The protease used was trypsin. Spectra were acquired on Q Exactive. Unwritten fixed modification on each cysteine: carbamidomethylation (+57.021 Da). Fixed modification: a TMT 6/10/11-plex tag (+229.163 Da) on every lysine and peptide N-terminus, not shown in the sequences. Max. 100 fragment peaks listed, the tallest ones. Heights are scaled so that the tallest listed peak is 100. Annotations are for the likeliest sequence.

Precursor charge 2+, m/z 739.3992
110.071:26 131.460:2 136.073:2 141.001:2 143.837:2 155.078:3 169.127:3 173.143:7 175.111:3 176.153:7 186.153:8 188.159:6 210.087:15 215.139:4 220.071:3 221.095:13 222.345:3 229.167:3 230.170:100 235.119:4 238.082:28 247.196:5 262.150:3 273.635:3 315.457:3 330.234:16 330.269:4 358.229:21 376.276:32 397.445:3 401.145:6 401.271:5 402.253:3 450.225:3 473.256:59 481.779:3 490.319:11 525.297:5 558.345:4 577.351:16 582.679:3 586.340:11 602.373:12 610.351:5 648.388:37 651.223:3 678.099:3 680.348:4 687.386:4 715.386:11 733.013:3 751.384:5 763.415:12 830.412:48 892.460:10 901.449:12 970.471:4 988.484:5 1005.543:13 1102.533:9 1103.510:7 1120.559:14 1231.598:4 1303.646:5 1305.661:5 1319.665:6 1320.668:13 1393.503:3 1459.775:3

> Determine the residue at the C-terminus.
K = lysine.

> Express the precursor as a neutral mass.
Neutral mass: 1476.784 Da; formula: (m/z − 1.00728) × 2.

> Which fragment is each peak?
y1 +K (376.276); y2 +N (490.319); y3 +S (577.351); y4 +A (648.388); y5 +D (763.415); y6 +E (892.460); y7 +L (1005.543); y8 +D (1120.559); b1 +Q (358.229); b2 +D (473.256); b3 +L (586.340); b4 +E (715.386); b5 +D (830.412); b6 +A (901.449); b7 +S (988.484); b8 +N (1102.533); b7-H2O (970.471); a1 (330.234); a3 (558.345); a4 (687.386); cleaved tag (230.170)

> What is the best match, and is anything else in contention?
QDLEDASNK - 99%